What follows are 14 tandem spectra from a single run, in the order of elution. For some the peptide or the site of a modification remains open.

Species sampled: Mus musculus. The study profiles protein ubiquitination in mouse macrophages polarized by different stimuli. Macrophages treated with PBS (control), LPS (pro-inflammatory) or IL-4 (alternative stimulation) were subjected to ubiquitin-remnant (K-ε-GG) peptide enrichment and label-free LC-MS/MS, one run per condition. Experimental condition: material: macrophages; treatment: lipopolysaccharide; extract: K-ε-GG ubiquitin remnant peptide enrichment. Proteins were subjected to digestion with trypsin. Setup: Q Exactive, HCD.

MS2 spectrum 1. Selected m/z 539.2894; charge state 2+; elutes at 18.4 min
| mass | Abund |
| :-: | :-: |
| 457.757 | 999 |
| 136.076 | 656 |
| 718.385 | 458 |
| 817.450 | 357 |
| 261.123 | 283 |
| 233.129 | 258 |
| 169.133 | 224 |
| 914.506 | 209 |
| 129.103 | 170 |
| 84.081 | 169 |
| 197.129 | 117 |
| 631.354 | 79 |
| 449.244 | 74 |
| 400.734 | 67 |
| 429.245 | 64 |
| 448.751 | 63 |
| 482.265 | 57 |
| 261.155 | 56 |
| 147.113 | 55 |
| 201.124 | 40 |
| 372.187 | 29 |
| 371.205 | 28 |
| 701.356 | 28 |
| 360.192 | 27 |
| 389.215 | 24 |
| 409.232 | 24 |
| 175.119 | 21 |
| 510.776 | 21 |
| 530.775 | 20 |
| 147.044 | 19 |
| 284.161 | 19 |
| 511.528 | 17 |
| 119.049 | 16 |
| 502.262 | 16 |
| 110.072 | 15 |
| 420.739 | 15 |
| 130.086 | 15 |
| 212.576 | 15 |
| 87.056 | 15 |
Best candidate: YPVSK[+114.0429]QNK
Estimated probability: 99%
Annotation: 84.08 immonium K-17, 87.06 immonium N, 129.10 y1-18, 130.09 y1-17, 136.08 immonium Y, 147.11 y1, 169.13 internal PV-28, 197.13 internal PV, 233.13 a2, 261.12 b2, 261.16 y2, 284.16 internal PVS, 360.19 b3, 371.21 y3-18, 372.19 y3-17, 389.22 y3, 409.23 y6^2+, 429.25 internal VSK[+114.0429], 448.75 y7-18^2+, 449.24 y7-17^2+, 457.76 y7^2+, 530.78 precursor-17^2+, 631.35 y4, 701.36 y5-17, 718.39 y5, 817.45 y6, 914.51 y7

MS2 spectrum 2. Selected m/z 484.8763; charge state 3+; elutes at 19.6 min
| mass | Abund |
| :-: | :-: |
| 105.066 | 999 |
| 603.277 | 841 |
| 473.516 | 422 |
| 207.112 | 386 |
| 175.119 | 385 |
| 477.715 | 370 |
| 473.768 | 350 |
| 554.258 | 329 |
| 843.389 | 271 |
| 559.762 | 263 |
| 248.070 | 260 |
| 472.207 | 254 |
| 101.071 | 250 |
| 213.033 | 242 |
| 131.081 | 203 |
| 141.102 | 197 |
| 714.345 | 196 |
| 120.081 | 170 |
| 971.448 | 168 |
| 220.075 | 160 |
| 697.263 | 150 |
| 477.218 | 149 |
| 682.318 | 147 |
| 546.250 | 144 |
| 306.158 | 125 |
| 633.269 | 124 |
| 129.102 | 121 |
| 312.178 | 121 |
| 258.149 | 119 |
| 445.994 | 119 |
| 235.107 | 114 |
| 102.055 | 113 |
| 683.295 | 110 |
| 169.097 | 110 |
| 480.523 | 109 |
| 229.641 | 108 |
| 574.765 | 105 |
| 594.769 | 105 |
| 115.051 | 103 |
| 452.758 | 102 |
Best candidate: SC[+57.0215]SFQEK[+114.0429]C[+57.0215]HR
Estimated probability: 99%
Annotation: 101.07 immonium Q, 102.06 immonium E, 120.08 immonium F, 175.12 y1, 207.11 internal SF-28, 220.08 a2, 235.11 internal SF, 248.07 b2, 312.18 y2, 472.21 y3, 477.22 y6-18^2+, 477.72 y6-17^2+, 559.76 y7^2+, 594.77 y8-17^2+, 603.28 y8^2+, 683.30 y9^2+, 714.35 y4, 843.39 y5, 971.45 y6

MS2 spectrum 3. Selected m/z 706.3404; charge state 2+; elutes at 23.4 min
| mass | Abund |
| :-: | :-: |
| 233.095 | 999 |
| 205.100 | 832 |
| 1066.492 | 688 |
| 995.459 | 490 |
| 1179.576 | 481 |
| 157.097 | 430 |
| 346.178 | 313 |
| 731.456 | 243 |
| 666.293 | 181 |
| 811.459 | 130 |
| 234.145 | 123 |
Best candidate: TMLASK[+114.0429]SSEESK
Estimated probability: 90%
Annotation: 205.10 a2, 233.10 b2, 234.15 y2, 346.18 b3, 666.29 y6, 995.46 y8, 1066.49 y9, 1179.58 y10

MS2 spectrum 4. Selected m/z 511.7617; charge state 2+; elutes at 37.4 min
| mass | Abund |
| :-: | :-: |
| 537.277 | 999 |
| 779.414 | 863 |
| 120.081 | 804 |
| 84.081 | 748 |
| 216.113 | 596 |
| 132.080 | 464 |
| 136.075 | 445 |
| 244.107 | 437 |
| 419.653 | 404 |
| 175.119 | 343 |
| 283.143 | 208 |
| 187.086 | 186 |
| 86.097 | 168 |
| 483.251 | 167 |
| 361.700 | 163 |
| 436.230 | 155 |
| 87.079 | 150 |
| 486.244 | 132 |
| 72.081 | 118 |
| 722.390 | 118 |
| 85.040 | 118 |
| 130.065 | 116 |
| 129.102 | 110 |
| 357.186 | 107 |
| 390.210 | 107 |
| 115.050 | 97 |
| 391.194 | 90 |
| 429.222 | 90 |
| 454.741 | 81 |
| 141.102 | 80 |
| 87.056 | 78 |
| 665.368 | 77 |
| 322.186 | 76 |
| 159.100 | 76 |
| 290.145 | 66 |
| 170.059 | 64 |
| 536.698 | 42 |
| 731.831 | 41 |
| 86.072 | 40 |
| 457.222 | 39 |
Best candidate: GWK[+114.0429]TNFR
Estimated probability: 99%
Annotation: 87.06 immonium N, 120.08 immonium F, 175.12 y1, 216.11 a2, 244.11 b2, 322.19 y2, 390.21 y5^2+, 429.22 internal WK[+114.0429], 436.23 y3, 483.25 y6^2+, 486.24 b3, 537.28 y4, 779.41 y5

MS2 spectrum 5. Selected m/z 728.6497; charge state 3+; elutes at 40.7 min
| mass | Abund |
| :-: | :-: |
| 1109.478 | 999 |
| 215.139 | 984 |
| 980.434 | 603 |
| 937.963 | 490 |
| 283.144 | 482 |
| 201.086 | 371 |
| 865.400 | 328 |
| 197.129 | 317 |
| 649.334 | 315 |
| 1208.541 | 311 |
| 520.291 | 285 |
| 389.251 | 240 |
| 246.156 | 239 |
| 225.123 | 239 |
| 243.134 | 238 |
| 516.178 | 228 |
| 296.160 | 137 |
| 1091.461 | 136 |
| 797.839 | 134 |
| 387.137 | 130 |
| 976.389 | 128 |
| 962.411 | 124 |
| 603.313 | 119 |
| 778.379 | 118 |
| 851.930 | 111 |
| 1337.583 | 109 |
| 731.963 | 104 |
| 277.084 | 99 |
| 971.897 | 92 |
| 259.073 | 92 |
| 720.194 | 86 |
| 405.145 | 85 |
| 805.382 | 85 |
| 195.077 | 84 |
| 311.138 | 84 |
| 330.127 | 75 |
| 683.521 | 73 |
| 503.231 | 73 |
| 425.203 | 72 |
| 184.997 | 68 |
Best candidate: ELAEEQM[+15.9949]EVEDSEEMK[+114.0429]K
Estimated probability: 98%
Annotation: 201.09 internal AE, 215.14 a2, 225.12 b2-18, 243.13 b2, 259.07 internal M[+15.9949]E-18, 277.08 internal M[+15.9949]E, 296.16 b3-18, 330.13 internal AEE, 389.25 y2, 405.15 internal EQM[+15.9949], 425.20 b4-18, 503.23 internal EMK[+114.0429], 520.29 y3, 649.33 y4, 778.38 y5, 797.84 y12-18^2+, 865.40 y6, 976.39 b8, 980.43 y7, 1091.46 y8-18, 1109.48 y8, 1208.54 y9, 1337.58 y10

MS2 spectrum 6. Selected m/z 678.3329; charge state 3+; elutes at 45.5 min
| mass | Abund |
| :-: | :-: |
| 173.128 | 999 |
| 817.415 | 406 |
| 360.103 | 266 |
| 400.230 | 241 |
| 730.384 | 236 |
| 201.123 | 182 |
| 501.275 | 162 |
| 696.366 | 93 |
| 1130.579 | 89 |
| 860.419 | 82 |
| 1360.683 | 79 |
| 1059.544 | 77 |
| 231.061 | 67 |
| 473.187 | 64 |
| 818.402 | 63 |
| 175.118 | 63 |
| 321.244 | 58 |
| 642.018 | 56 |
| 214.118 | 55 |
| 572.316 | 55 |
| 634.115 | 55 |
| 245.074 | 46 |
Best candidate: SIDDEITEAK[+114.0429]SGTATPQR
Estimated probability: 99%
Annotation: 173.13 a2, 175.12 y1, 201.12 b2, 231.06 internal DD, 360.10 internal DDE, 400.23 y3, 473.19 internal IDDE, 501.28 y4, 572.32 y5, 730.38 y7, 817.42 y8, 1059.54 y9, 1130.58 y10, 1360.68 y12

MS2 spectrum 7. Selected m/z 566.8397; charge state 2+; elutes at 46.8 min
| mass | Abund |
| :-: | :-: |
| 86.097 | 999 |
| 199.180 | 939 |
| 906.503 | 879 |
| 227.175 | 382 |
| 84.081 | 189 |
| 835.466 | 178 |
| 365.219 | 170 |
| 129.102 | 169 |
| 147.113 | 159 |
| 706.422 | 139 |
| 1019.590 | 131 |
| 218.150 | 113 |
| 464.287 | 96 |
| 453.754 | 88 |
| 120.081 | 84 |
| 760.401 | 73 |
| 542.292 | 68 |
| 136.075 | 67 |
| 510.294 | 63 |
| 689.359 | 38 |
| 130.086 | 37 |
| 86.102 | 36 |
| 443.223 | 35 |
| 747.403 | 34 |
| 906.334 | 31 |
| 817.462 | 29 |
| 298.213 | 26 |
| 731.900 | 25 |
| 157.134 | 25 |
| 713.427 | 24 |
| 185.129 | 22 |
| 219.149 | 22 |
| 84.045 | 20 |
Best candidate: LLAEK[+114.0429]VFAK
Estimated probability: 99%
Annotation: 84.05 immonium E-18, 84.08 immonium K-17, 86.10 immonium L/I, 120.08 immonium F, 129.10 y1-18, 130.09 y1-17, 147.11 y1, 157.13 internal LA-28, 185.13 internal LA, 199.18 a2, 218.15 y2, 227.18 b2, 298.21 b3, 365.22 y3, 443.22 internal AEK[+114.0429], 453.75 y7^2+, 464.29 y4, 510.29 y8^2+, 542.29 internal AEK[+114.0429]V, 706.42 y5, 817.46 y6-18, 835.47 y6, 906.50 y7, 1019.59 y8

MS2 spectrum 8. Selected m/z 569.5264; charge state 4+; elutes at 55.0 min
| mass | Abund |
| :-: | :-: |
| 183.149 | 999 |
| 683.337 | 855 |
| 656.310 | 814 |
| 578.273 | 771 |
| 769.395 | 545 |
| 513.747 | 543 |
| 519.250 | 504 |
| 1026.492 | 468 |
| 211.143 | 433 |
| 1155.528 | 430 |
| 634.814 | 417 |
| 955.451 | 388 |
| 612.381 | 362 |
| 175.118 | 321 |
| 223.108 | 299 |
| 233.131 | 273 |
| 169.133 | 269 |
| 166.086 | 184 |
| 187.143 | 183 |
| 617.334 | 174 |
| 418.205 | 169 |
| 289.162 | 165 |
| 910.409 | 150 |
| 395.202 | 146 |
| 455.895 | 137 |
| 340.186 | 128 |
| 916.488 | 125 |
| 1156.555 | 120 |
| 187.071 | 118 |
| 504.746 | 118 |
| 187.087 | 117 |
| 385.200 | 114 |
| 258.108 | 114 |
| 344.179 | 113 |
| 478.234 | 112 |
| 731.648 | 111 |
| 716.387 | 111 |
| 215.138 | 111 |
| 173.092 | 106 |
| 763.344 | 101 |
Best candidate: M[+15.9949]LK[+114.0429]EMFPIEAGEIHTENR
Estimated probability: 60%
Lower-ranked matches: MLK[+114.0429]EM[+15.9949]FPIEAGEIHTENR (prob. 35%)
Localization is not certain.
Annotation, assuming the first: 175.12 y1, 183.15 internal PI-28, 187.07 internal GE, 211.14 internal PI, 233.13 a2, 258.11 internal EAG, 289.16 y2, 340.19 internal PIE, 385.20 y6^2+, 418.21 y3, 455.90 y12^3+, 478.23 y8^2+, 504.75 y9-18^2+, 513.75 y9^2+, 519.25 y4, 578.27 y10^2+, 634.81 y11^2+, 656.31 y5, 683.34 y12^2+, 763.34 b5, 769.40 y6, 910.41 b6, 955.45 y8, 1026.49 y9, 1155.53 y10

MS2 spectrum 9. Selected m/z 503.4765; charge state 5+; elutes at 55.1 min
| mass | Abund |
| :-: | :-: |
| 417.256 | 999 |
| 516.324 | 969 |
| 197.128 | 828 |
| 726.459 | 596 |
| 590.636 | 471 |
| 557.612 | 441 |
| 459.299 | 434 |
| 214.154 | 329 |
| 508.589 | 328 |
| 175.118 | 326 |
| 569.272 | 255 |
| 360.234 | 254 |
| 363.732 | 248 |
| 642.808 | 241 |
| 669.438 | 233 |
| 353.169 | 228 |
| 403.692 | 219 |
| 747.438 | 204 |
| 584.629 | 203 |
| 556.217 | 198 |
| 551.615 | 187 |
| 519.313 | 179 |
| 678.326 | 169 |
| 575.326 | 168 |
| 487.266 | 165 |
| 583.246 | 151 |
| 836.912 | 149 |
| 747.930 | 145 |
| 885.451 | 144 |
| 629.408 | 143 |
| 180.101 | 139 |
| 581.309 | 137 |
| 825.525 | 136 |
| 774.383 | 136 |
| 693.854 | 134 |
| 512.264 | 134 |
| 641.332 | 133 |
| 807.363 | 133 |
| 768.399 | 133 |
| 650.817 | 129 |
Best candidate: QISQEHTPVALEAHFVPLVK[+114.0429]R
Estimated probability: 90%
Annotation: 175.12 y1, 197.13 internal PV, 214.15 a2, 353.17 b6-18^2+, 363.73 y5^2+, 403.69 b7-18^2+, 417.26 y2, 516.32 y3, 629.41 y4, 693.85 b13-18^2+, 726.46 y5, 747.44 y12^2+, 807.36 b7-17, 825.53 y6, 885.45 b16-18^2+

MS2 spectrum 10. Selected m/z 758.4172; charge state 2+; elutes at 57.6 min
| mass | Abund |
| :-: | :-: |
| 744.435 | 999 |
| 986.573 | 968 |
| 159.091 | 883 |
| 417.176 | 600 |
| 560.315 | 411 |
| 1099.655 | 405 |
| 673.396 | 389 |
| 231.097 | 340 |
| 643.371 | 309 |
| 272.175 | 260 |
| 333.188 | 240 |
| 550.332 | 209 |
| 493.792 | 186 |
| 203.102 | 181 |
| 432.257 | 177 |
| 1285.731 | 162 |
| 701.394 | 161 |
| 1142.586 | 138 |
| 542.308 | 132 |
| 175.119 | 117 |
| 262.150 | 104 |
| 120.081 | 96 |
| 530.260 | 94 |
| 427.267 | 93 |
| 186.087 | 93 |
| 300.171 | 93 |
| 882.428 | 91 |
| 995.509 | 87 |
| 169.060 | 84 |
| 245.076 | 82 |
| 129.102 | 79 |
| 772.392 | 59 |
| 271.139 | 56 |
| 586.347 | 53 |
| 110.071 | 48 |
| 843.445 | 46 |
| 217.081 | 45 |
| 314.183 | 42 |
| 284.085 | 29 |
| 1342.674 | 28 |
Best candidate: TEWIK[+114.0429]AIQVASR
Estimated probability: 99%
Annotation: 159.09 immonium W, 175.12 y1, 203.10 a2, 231.10 b2, 262.15 y2, 272.18 internal WI-28, 300.17 internal WI, 314.18 internal K[+114.0429]A, 333.19 y3, 417.18 b3, 427.27 internal IK[+114.0429]A, 432.26 y4, 493.79 y8^2+, 530.26 b4, 542.31 y5-18, 550.33 y9^2+, 560.32 y5, 643.37 y10^2+, 673.40 y6, 744.44 y7, 772.39 b5, 986.57 y8, 1099.66 y9, 1285.73 y10

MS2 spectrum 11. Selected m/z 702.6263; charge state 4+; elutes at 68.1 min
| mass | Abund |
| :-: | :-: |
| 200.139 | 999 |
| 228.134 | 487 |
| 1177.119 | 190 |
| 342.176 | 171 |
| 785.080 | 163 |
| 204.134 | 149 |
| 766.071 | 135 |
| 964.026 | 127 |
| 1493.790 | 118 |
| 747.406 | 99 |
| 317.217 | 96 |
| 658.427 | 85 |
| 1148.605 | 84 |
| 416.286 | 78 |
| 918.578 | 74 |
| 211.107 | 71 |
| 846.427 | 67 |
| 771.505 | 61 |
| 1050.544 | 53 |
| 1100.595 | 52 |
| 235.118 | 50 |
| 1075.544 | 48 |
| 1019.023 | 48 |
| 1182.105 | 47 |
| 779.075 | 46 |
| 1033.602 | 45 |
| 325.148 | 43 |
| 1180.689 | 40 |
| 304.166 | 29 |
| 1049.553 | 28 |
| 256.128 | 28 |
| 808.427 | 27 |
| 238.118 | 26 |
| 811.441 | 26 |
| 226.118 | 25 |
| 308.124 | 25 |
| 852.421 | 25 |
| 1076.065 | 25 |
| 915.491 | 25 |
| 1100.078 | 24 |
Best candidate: NINLGPTGNPHAKPTDFDFLK[+114.0429]VIGK
Estimated probability: 99%
Annotation: 200.14 a2, 204.13 y2, 211.11 b2-17, 228.13 b2, 235.12 internal PH, 238.12 internal GPT-18, 256.13 internal GPT, 317.22 y3, 325.15 b3-17, 342.18 b3, 416.29 y4, 658.43 y5, 747.41 y12^2+, 766.07 y20^3+, 771.51 y6, 785.08 y21^3+, 811.44 y13^2+, 915.49 y15^2+, 918.58 y7, 964.03 y16^2+, 1033.60 y8, 1049.55 y18^2+, 1075.54 b20^2+, 1100.08 y19^2+, 1148.61 y20^2+, 1177.12 y21^2+, 1180.69 y9, 1493.79 y12

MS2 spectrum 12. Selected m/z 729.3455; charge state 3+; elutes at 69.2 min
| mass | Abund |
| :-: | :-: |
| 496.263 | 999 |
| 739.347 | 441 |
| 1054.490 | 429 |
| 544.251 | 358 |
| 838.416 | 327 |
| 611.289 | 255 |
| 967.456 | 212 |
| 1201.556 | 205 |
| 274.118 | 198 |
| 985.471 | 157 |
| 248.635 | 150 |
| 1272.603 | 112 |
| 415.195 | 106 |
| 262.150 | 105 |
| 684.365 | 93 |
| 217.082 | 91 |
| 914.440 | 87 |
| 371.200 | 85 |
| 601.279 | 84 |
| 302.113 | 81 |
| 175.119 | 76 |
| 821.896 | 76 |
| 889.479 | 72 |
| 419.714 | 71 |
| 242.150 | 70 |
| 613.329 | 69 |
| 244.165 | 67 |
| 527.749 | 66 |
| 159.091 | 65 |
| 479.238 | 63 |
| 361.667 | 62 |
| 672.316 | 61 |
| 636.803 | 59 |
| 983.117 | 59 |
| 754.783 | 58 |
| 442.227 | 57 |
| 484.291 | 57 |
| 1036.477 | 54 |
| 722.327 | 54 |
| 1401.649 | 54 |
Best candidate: DWK[+114.0429]GALEAFSEVQDPHSR
Estimated probability: 99%
Annotation: 159.09 immonium W, 175.12 y1, 217.08 internal SE, 242.15 internal GAL, 248.64 y4^2+, 262.15 y2, 274.12 a2, 302.11 b2, 361.67 y6-17^2+, 419.71 y7^2+, 479.24 y4-17, 484.29 internal K[+114.0429]GAL, 496.26 y4, 527.75 y9^2+, 544.25 b3, 601.28 b4, 611.29 y5, 636.80 y11^2+, 672.32 b5, 722.33 y6-17, 739.35 y6, 821.90 y15^2+, 838.42 y7, 914.44 b7, 967.46 y8, 985.47 b8, 1036.48 y9-18, 1054.49 y9, 1201.56 y10, 1272.60 y11, 1401.65 y12

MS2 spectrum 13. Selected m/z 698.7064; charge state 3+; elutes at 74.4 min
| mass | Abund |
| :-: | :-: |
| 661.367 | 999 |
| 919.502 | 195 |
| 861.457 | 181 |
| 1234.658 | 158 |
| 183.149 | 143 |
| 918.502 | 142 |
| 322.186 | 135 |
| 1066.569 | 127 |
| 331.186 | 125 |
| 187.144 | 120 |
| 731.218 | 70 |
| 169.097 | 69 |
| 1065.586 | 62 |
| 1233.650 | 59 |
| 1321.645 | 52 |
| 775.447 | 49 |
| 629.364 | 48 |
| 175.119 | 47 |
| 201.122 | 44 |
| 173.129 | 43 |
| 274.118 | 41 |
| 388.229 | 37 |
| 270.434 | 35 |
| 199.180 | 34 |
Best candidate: GPSTYK[+114.0429]IPAFGSIPIEFR
Estimated probability: 90%
Annotation: 169.10 internal PA, 173.13 internal SI-28, 175.12 y1, 201.12 internal SI, 322.19 y2, 331.19 y5^2+, 661.37 y5, 861.46 b7, 918.50 y8, 1065.59 y9, 1233.65 b11

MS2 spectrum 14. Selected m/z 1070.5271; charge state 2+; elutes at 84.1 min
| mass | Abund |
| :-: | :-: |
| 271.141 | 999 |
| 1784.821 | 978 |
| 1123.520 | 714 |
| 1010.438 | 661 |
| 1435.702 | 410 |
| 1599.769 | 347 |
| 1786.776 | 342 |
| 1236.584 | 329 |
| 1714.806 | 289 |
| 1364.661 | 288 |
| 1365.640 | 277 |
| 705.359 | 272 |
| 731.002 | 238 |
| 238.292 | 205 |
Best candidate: IK[+114.0429]ADYAQLLEDMQNAFR
Estimated probability: 90%
Annotation: 705.36 b5, 1010.44 y8, 1123.52 y9, 1364.66 y11, 1435.70 y12, 1784.82 y15